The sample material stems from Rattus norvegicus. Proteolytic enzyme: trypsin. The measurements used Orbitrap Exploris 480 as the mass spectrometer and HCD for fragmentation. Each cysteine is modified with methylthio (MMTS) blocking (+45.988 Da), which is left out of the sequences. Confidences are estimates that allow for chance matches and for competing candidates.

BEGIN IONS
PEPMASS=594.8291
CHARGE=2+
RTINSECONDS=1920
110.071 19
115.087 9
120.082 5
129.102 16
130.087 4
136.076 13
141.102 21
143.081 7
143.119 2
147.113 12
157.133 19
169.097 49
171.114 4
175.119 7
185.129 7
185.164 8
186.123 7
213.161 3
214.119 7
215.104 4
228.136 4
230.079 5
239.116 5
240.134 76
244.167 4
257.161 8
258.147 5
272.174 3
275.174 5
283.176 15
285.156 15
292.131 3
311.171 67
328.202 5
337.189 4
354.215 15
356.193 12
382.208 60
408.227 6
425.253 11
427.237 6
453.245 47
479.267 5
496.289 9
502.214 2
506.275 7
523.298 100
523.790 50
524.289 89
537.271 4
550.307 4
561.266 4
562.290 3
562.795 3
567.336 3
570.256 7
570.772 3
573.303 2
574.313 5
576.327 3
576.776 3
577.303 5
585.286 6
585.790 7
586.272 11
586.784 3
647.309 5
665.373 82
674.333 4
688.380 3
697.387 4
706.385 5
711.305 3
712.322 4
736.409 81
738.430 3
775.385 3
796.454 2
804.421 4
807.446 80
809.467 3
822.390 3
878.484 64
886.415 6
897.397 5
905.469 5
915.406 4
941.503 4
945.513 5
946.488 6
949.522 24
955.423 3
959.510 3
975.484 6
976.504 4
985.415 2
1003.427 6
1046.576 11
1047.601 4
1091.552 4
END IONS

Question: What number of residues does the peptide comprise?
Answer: The peptide is 14 residues long.

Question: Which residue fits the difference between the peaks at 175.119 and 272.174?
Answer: The gap equals 97.055 and corresponds to proline (P), which has a residue mass of 97.053.

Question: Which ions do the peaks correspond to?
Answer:
a(2)	115.087
int AP-CO	141.102
b(2)	143.081
int AP	169.097
y(1)	175.119
int AAA	214.119
b(3)	240.134
y(2)	272.174
a(4)	283.176
int AAAA	285.156
b(4)	311.171
int AAPP	337.189
a(5)	354.215
b(5)	382.208
a(6)	425.253
b(6)	453.245
b(7)-H2O	506.275
y(5)	523.298
y(12)^2+	523.790
y(7)	665.373
y(8)	736.409
y(9)	807.446
y(10)	878.484
y(11)	949.522
y(12)	1046.576

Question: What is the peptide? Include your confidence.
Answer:
  AAPAAAAAAPPGPR | almost certain

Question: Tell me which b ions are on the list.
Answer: b2, b3, b4, b5 and b6.

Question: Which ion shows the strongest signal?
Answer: That's y(5) at m/z 523.298, in other words the last 5 residues (PPGPR), charge 1+.

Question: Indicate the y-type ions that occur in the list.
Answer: y1, y2, y5, y7, y8, y9, y10, y11 and y12.

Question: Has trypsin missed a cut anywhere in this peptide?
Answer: No.